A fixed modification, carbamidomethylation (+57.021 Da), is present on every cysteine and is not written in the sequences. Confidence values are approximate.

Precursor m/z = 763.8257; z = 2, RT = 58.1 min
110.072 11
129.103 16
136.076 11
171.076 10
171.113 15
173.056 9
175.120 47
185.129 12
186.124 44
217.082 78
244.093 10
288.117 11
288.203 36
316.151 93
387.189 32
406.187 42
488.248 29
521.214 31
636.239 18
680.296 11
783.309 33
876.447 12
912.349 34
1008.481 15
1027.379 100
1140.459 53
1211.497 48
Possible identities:
- TDVALDEFDDCAR (confident)
PTMs: only the fixed ones
Monoisotopic mass: 1525.6355 Da
Intensity explained: 74%
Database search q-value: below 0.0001
Protein match: Probable sugar-binding periplasmic protein (Pden_3404, A1B7I1)
Protein's organism: Paracoccus denitrificans
Measured neutral mass: 1525.637 Da
What each peak is:
ion	m/z
VA internal	171.113
y1	175.120
AL internal	185.129
b2	217.082
b3	316.151
b4	387.189
y3	406.187
y4	521.214
y5	636.239
y6	783.309
y7	912.349
y8	1027.379
y9	1140.459
y10	1211.497

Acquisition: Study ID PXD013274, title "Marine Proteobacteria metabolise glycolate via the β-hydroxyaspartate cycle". Origin (species): Paracoccus denitrificans PD1222. The sample: strain: PD1222; material: cells; time: mid-exponential phase; extract: SDS lysate, tryptic peptides (SP3). Proteins were subjected to digestion with trypsin. The spectra were recorded on Q Exactive.